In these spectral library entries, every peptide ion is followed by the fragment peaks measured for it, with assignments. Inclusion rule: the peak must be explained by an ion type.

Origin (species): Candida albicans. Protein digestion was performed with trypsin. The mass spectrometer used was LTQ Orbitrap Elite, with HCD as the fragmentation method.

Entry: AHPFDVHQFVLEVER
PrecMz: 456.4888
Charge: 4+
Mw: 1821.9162
mass/charge | relative abundance (%) | label
:--- | :--- | :---
101.07 | 9 | immonium Q
102.06 | 18 | immonium E
110.07 | 36 | immonium H
120.08 | 27 | immonium F
158.09 | 9 | y(1)-NH3
175.12 | 45 | y(1)
181.11 | 25 | a(2)
209.10 | 100 | b(2)
215.14 | 16 | internal LE-CO
243.14 | 8 | internal LE
287.14 | 7 | y(2)-NH3
304.16 | 22 | y(2)
360.16 | 7 | internal PFD
403.23 | 35 | y(3)
466.73 | 22 | b(8)^2+
514.27 | 17 | y(4)-H2O
532.28 | 36 | y(4)
540.26 | 13 | b(9)^2+
596.28 | 10 | internal PFDVH
645.36 | 15 | y(5)
724.34 | 18 | internal PFDVHQ
Reliability: very high, 99%